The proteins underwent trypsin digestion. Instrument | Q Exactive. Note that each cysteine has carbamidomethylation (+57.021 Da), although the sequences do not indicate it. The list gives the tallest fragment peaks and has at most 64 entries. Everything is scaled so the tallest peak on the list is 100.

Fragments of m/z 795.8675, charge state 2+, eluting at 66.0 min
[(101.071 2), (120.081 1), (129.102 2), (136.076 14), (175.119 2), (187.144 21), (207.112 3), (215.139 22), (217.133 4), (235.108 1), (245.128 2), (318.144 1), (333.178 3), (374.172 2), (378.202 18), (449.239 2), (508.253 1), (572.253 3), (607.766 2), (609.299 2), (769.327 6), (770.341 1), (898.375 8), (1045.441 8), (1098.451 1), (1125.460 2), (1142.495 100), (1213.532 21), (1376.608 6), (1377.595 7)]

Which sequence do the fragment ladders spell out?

The neutral mass calculated from the precursor m/z 795.8675 and charge 2+ is 1589.720 Da.

y series from the C-terminal end, starting value H2O + H+ (19.018):
y1 175.119: +156.101 = R
y ion 508.253: +333.134 = a gap consistent with F + W, or M(+15.99) + W
y ion 609.299: +101.046 = T
y ion 769.327: +160.028 = C(+57.02)
y ion 898.375: +129.048 = E
y ion 1045.441: +147.066 = F
y ion 1142.495: +97.054 = P
y ion 1213.532: +71.037 = A
Final y -> MH+: 377.20 = unidentified residues

Reading from the N-terminal end, the b series starts at a proton (1.007):
b2 215.139: +214.132 = a gap consistent with L/I + T
b3 378.202: +163.063 = Y
b4 449.239: +71.037 = A

These steps get as far as [214.132 Da]YAPFECT[333.134 Da]R, leaving the gaps open.

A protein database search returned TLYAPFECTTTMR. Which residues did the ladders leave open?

- TL: calculated 214.132, observed 214.132
- TTM: calculated 333.136, observed 333.134
Calculated mass 1589.722 Da; observed 1589.720 Da.

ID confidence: high, 99%
Ions assigned:
120.081 → F immonium
136.076 → Y immonium
175.119 → y1
187.144 → a2
207.112 → YA-CO internal
215.139 → b2
217.133 → PF-CO internal
235.108 → YA internal
245.128 → PF internal
374.172 → PFE internal
378.202 → b3
449.239 → b4
508.253 → y4
609.299 → y5
769.327 → y6
898.375 → y7
1045.441 → y8
1125.460 → y9-NH3
1142.495 → y9
1213.532 → y10